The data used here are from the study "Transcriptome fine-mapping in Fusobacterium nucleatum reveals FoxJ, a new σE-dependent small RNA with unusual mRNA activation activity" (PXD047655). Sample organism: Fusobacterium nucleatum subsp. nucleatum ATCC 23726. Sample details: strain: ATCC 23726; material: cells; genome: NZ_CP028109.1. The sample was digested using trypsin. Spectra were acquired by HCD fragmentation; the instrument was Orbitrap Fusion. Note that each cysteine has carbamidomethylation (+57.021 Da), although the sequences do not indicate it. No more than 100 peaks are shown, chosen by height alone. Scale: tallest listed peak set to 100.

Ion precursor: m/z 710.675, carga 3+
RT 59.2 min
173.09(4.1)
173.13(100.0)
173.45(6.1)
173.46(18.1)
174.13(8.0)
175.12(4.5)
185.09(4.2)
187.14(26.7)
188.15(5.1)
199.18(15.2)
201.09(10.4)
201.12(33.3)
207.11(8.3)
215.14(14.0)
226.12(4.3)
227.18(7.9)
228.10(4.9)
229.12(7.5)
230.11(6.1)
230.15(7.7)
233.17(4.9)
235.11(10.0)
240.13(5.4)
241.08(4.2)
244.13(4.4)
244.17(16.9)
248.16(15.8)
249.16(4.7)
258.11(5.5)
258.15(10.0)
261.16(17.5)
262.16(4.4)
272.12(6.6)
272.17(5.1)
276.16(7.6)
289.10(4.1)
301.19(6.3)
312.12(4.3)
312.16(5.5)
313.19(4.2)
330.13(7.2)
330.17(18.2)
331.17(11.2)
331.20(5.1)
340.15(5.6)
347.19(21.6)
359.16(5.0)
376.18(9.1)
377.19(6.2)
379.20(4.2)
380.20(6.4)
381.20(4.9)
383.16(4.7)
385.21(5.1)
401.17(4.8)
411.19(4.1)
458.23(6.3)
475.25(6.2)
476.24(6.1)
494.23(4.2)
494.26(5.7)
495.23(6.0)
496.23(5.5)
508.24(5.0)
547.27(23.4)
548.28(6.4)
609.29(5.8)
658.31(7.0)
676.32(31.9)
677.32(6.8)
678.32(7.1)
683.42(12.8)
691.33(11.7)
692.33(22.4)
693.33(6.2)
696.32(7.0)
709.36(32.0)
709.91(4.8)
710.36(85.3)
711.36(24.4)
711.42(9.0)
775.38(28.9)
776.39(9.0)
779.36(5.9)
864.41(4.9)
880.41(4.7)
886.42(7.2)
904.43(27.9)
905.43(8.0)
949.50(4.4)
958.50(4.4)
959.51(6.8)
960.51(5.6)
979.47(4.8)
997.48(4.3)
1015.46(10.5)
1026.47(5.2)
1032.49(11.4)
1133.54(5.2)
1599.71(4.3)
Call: TVTTKYDSTTQEVEAEAEK
Confidence: confident
Modified residues: none | Chemical formula: C89H144N22O38 | Explained intensity: 48% | Organism: Fusobacterium nucleatum | Order not shown by the fragments: T1-V2, Y6-T9, E18-K19
Matched peaks:
* 276.16 = y2
* 347.19 = y3
* 476.24 = y4
* 547.27 = y5
* 676.32 = y6
* 775.38 = y7
* 904.43 = y8
* 1032.49 = y9
* 1133.54 = y10
* 1599.71 = y14
* 864.41 = y15(2+)
* 201.12 = b2
* 997.48 = b9
* 678.32 = b12(2+)
* 258.15 = y2-H2O
* 330.17 = y3-NH3
* 458.23 = y4-H2O
* 658.31 = y6-H2O
* 886.42 = y8-H2O
* 1015.46 = y9-NH3
* 385.21 = b4-H2O
* 979.47 = b9-H2O
* 173.13 = a2
* 173.09 = internal-EA-CO
* 201.09 = internal-EA
* 229.12 = internal-EV
* 230.11 = internal-TQ
* 230.15 = internal-TK
* 258.11 = internal-QE
* 272.12 = internal-AEA
* 312.12 = internal-EAE-H2O
* 313.19 = internal-TTK-H2O
* 330.13 = internal-EAE
* 331.20 = internal-TTK
* 359.16 = internal-TQE
* 401.17 = internal-EAEA
* 494.23 = internal-KYDS
* 494.26 = internal-TTKY
* 508.24 = internal-TKYD
* 174.13 = a2 13C
* 548.28 = y5 13C
* 677.32 = y6 13C
* 776.39 = y7 13C
* 905.43 = y8 13C